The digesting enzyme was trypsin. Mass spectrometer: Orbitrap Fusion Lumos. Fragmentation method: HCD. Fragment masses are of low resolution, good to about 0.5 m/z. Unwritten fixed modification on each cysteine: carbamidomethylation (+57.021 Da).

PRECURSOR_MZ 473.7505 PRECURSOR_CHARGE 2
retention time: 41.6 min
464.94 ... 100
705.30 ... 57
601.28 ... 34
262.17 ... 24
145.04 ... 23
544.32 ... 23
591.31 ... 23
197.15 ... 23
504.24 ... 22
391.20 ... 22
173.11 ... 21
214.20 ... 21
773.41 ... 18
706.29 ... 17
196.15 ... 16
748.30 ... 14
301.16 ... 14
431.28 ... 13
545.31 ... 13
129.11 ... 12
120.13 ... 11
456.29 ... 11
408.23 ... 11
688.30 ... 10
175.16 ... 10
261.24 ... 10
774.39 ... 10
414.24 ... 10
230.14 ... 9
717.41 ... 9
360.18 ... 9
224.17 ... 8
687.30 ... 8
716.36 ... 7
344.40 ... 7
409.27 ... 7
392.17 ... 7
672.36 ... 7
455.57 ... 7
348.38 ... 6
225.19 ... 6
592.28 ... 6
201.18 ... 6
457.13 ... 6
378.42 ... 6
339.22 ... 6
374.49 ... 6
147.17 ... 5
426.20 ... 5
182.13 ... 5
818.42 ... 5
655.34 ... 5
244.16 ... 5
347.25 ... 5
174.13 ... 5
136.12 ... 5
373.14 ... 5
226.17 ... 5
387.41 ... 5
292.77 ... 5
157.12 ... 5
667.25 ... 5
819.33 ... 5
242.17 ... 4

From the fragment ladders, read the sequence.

A neutral mass of 945.486 Da follows from the precursor at m/z 473.7505 with charge 2+.

y fragments, read from the C-terminus, starting with one water and one proton (19.018):
y1 175.16: +156.14 = R
y2 262.17: +87.01 = S
y3 391.20: +129.03 = E
y4 504.24: +113.04 = L/I
y5 591.31: +87.07 = S
y6 705.30: +113.99 = N
y7 818.42: +113.12 = L/I
Interval from the last y ion to the full peptide (MH+): 128.07 = K/Q

Peptide match QINSLESR; calc. mass 945.488 Da. These steps cannot tell L from I or K from Q.

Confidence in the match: very high, 99%
Assignments: 157.12 is y1-18, 175.16 is y1, 214.20 is a2, 224.17 is b2-18, 242.17 is b2, 244.16 is y2-18, 262.17 is y2, 339.22 is b3-17, 373.14 is y3-18, 391.20 is y3, 392.17 is y3 isotope, 426.20 is b4-17, 464.94 is parent-18^2+, 504.24 is y4, 591.31 is y5, 592.28 is y5 isotope, 667.25 is b6-18, 687.30 is y6-18, 688.30 is y6-17, 705.30 is y6, 706.29 is y6 isotope, 818.42 is y7